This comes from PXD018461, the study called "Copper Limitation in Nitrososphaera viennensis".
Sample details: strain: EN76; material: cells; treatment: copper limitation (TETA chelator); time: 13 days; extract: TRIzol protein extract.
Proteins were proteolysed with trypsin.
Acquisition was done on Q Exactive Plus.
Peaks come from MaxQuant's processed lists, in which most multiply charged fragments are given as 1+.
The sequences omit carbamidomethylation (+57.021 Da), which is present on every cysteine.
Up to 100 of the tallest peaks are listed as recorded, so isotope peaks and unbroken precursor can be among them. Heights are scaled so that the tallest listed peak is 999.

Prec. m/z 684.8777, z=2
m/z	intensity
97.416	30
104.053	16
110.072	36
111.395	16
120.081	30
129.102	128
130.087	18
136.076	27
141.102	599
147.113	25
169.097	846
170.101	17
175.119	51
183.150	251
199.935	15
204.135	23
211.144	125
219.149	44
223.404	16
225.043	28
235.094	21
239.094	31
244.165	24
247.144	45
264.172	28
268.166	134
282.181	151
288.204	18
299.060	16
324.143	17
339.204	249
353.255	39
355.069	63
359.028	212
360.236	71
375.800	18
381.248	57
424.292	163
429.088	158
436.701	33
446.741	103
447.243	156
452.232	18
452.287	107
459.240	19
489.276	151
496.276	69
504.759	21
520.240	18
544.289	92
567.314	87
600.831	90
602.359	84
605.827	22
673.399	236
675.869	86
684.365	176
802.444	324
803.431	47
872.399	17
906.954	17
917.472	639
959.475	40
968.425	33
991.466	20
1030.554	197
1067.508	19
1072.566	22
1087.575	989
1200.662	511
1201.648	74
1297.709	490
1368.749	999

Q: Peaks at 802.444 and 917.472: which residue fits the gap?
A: The gap equals 115.028 and corresponds to aspartate (D), which has a residue mass of 115.027.

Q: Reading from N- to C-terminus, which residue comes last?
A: K (lysine).

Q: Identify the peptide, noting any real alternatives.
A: APLGLDEAIERGK, probability 0.99

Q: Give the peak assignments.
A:
129.10  y1-H2O
130.09  y1-NH3
141.10  a2
147.11  y1
169.10  b2
170.10  b2 iso1
183.15  int. PL-CO
204.14  y2
211.14  int. PL
264.17  b3-H2O
268.17  int. PLG
282.18  b3
339.20  b4
360.24  y3
381.25  int. PLGL
424.29  a5
452.29  b5
459.24  y8++
489.28  y4
496.28  int. PLGLD
544.29  y10++
567.31  b6
600.83  y11++
602.36  y5
673.40  y6
675.87  precursor-H2O++
802.44  y7
917.47  y8
1030.55  y9
1087.58  y10
1200.66  y11
1297.71  y12
1368.75  precursor

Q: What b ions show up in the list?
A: b2, b3, b4, b5 and b6.

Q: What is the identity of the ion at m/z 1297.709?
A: At m/z 1297.709: y12, corresponding to the last 12 residues (PLGLDEAIERGK), charge 1+.

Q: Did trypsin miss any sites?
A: The sequence shows 1: after R11.

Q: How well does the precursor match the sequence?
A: Against the calculated m/z of 684.8777, the error is 0.0 ppm.